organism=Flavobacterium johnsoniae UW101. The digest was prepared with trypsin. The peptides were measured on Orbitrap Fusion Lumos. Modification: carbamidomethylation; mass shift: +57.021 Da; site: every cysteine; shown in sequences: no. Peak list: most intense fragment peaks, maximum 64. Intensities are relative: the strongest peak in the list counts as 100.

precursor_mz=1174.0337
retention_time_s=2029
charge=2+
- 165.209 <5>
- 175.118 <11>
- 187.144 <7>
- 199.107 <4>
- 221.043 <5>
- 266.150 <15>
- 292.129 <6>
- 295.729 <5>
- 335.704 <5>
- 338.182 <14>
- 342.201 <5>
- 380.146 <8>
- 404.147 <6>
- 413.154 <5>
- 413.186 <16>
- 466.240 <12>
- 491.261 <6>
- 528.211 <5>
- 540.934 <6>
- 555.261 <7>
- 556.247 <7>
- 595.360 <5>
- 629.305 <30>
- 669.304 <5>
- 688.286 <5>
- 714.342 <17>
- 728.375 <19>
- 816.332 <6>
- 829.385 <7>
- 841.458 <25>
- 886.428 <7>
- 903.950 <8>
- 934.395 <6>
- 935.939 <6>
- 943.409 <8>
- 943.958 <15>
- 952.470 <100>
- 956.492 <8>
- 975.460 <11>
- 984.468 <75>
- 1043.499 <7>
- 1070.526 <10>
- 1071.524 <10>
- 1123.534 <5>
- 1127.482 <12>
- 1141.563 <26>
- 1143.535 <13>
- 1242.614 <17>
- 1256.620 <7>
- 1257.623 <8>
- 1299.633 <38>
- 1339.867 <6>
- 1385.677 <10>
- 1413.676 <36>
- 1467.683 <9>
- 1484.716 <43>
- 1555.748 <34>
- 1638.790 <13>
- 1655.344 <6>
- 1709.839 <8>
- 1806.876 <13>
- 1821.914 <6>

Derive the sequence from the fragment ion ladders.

A precursor at m/z 1174.0337 with charge 2+ means a neutral mass of 2346.053 Da.

Starting from water plus a proton (19.018), the y series reads from the C-terminus:
y1 175.118: +156.100 = R
y2 338.182: +163.064 = Y
y3 466.240: +128.058 = Q
y4 629.305: +163.065 = Y
y5 728.375: +99.070 = V
y6 841.458: +113.083 = L/I
y7 956.492: +115.034 = D
y8 1070.526: +114.034 = N
y9 1141.563: +71.037 = A
y10 1242.614: +101.051 = T
y11 1299.633: +57.019 = G
y12 1413.676: +114.043 = N
y13 1484.716: +71.040 = A
y14 1555.748: +71.032 = A
Delta mass, final y ion to intact peptide (MH+): 791.31 = an unassigned stretch

Beginning at a proton (1.007), read the b ions from the N-terminus:
b ion 380.146: +379.139 = an unassigned stretch
b ion 934.395: +554.249 = an unassigned stretch

From b 380.146, y 1555.748 and the neutral mass: 412.17 = an unassigned stretch

Sequence with mass gaps: {379.139}{412.17}AANGTANDLVYQYR. I and L are not distinguished.

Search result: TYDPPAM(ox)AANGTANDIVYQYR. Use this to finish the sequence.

Gap 379.139 -> TYD (379.138)
Gap 412.17 -> PPAM(ox) (412.178)
The peptide's calculated mass is 2346.059 Da.

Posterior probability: 99%
Explained peaks: y1 175.118, internal PPA 266.150, internal YQ 292.129, y2 338.182, b3 380.146, internal PPAM(ox) 413.186, y3 466.240, internal PPAM(ox)AA 555.261, b5-H2O 556.247, y4 629.305, y5 728.375, y6 841.458, b9 934.395, y17++ 935.939, y18-CH4SO++ 952.470, y7 956.492, y18-H2O++ 975.460, y18++ 984.468, y8 1070.526, y8 M+1 1071.524, y9 1141.563, y10 1242.614, y11 1299.633, y12 1413.676, y13-NH3 1467.683, y13 1484.716, y14 1555.748, y15-CH4SO 1638.790, y17-CH4SO 1806.876